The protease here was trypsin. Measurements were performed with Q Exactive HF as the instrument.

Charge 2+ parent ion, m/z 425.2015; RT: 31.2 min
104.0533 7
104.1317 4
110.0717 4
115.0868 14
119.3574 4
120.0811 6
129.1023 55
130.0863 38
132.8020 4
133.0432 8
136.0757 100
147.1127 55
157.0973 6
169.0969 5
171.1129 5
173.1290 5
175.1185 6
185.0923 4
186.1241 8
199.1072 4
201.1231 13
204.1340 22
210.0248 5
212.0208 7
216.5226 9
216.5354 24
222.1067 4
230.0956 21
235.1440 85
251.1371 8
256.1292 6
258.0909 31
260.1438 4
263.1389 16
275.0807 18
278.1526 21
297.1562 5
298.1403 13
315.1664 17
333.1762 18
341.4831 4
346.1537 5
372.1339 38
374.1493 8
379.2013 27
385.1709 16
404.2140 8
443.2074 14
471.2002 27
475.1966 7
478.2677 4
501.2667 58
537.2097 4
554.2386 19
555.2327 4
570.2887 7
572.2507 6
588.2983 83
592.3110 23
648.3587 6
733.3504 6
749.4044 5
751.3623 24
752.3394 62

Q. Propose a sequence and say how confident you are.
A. PC(cam)NVTMK
Est. probability: 0.99

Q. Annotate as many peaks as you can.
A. 104.0533 (immonium M), 129.1023 (y1-H2O), 130.0863 (y1-NH3), 133.0432 (immonium C(cam)), 147.1127 (y1), 230.0956 (a2), 258.0909 (b2), 260.1438 (y2-H2O), 278.1526 (y2), 297.1562 (int(NVT-H2O)), 315.1664 (int(NVT)), 372.1339 (b3), 374.1493 (int(C(cam)NV)), 379.2013 (y3), 443.2074 (a4), 471.2002 (b4), 475.1966 (int(C(cam)NVT)), 478.2677 (y4), 554.2386 (b5-H2O), 572.2507 (b5), 592.3110 (y5), 752.3394 (y6)

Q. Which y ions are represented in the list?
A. y1, y2, y3, y4, y5 and y6.